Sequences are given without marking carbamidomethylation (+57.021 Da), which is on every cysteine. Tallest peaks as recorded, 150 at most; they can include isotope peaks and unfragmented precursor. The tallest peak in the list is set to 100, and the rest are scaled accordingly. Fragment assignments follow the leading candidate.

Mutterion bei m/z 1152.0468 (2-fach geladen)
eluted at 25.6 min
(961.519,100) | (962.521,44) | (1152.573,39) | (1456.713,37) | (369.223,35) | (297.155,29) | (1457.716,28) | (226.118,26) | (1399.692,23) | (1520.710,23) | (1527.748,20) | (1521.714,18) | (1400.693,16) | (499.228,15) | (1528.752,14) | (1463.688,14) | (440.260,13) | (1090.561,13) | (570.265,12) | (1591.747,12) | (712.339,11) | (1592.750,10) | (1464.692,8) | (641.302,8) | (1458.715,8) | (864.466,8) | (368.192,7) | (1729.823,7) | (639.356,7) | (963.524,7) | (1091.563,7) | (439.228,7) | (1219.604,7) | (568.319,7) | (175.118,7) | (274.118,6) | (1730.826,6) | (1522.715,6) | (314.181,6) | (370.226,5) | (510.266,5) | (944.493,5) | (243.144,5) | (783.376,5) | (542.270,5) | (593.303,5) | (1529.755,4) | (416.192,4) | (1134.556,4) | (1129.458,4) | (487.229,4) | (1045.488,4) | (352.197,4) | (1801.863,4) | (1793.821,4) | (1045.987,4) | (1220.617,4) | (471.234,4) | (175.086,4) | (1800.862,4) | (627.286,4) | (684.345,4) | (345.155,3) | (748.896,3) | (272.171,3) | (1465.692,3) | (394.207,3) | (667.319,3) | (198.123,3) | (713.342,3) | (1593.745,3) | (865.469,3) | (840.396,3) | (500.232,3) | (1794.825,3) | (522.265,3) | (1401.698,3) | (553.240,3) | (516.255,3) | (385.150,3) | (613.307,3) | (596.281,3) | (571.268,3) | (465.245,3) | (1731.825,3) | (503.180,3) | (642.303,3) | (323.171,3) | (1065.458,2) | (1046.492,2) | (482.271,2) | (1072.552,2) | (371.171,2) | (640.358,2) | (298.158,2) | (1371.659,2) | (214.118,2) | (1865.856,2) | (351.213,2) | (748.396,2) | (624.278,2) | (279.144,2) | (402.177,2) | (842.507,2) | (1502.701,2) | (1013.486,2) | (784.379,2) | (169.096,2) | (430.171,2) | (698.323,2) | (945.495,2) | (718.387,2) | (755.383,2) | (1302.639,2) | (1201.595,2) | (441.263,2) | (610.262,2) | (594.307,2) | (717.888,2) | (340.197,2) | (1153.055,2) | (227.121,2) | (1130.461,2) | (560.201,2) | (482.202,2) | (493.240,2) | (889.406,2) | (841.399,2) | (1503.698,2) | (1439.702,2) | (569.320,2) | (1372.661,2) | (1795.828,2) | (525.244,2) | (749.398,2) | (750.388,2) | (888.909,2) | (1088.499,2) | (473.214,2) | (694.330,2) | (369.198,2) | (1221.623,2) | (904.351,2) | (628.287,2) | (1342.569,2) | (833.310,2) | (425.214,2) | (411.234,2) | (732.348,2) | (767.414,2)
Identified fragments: y1 at 175.118, y2 at 272.171, y3 at 369.223, y4 at 440.260, y5 at 568.319, y6 at 639.356, y7 at 767.414, y8 at 864.466, y9 at 961.519, y10 at 1090.561, y11 at 1219.604, y13 at 1463.688, y13++ at 732.348, y14 at 1520.710, y15 at 1591.747, y16 at 1793.821, y19++ at 1045.488, b3 at 214.118, b5 at 439.228, b6 at 510.266, b7 at 712.339, b8 at 783.376, b9 at 840.396, b13 at 1342.569, y3-H2O at 351.213, y3-NH3 at 352.197, y7-NH3 at 750.388, y9-NH3 at 944.493, y10-H2O at 1072.552, y11-H2O at 1201.595, y12-CH4SO at 1302.639, y13-CH4SO at 1399.692, y14-CH4SO at 1456.713, y14-H2O at 1502.701, y15-CH4SO at 1527.748, y16-CH4SO at 1729.823, y16-NH3++ at 888.909, y17-CH4SO at 1800.862, y19-CH4SO++ at 1013.486, b6-NH3 at 493.240, b7-H2O at 694.330, a5 at 411.234, a6 at 482.271, a7 at 684.345, a8 at 755.383, internal AP at 169.096, internal PQ-CO at 198.123, internal PQ at 226.118, internal AW[+15.9949] at 274.118, internal APQ at 297.155, internal PPQ at 323.171, internal AW[+15.9949]A at 345.155, internal AAPQ at 368.192, internal PPQA at 394.207, internal QAW[+15.9949] at 402.177, internal PQAQ at 425.214, internal QAW[+15.9949]A at 473.214, internal PQAW[+15.9949] at 499.228, internal PM[+15.9949]EE at 503.180, internal PPQAQ at 522.265, internal PQAW[+15.9949]A at 570.265, internal PPQAQA at 593.303, internal PQAW[+15.9949]AG at 627.286, internal PQ isotope at 227.121, internal APQ isotope at 298.158, internal AAPQ isotope at 369.198, y3 isotope at 370.226, y4 isotope at 441.263, internal PQAW[+15.9949] isotope at 500.232, y5 isotope at 569.320, internal PQAW[+15.9949]A isotope at 571.268, internal PPQAQA isotope at 594.307, internal PQAW[+15.9949]AG isotope at 628.287, y6 isotope at 640.358, b7 isotope at 713.342, b8 isotope at 784.379, b9 isotope at 841.399, y8 isotope at 865.469, y16-NH3++ isotope at 889.406, y9-NH3 isotope at 945.495, y9 isotope at 962.521, y9 2nd isotope at 963.524, y19++ isotope at 1045.987, y19++ 2nd isotope at 1046.492, y10 isotope at 1091.563, y11 isotope at 1220.617, y11 2nd isotope at 1221.623, y13-CH4SO isotope at 1400.693, y13-CH4SO 2nd isotope at 1401.698, y14-CH4SO isotope at 1457.716, y14-CH4SO 2nd isotope at 1458.715, y13 isotope at 1464.692, y13 2nd isotope at 1465.692, y14-H2O isotope at 1503.698, y14 isotope at 1521.714, y14 2nd isotope at 1522.715, y15-CH4SO isotope at 1528.752, y15-CH4SO 2nd isotope at 1529.755, y15 isotope at 1592.750, y15 2nd isotope at 1593.745, y16-CH4SO isotope at 1730.826, y16-CH4SO 2nd isotope at 1731.825, y16 isotope at 1794.825, y16 2nd isotope at 1795.828, y17-CH4SO isotope at 1801.863
Proposed peptide: AAAPQAW[+15.9949]AGPM[+15.9949]EEPPQAQAPPR, 0.85
Molecular formula: C100H151N29O32S; Calculated mass: 2302.0801 Da; Mass error: -0.4 ppm; Bonds covered: 17 of 21; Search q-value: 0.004; Source protein: Drebrin (DBN1, Q16643); Species: Homo sapiens; Observed mass: 2302.079 Da

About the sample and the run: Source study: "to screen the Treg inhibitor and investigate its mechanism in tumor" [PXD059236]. Sample: Homo sapiens. Conditions of this sample: strain: HEK293T expressing RUNX1-Clu-Myc; genotype: overexpression of RUNX1-Clu-Myc; treatment: MG132 then Lanatoside C; dose: MG132 5 µM; time: MG132 1 h, then Lanatoside C 6 h. The digesting enzyme was trypsin. Instrument used: Orbitrap Fusion Lumos. Fragmentation used: HCD.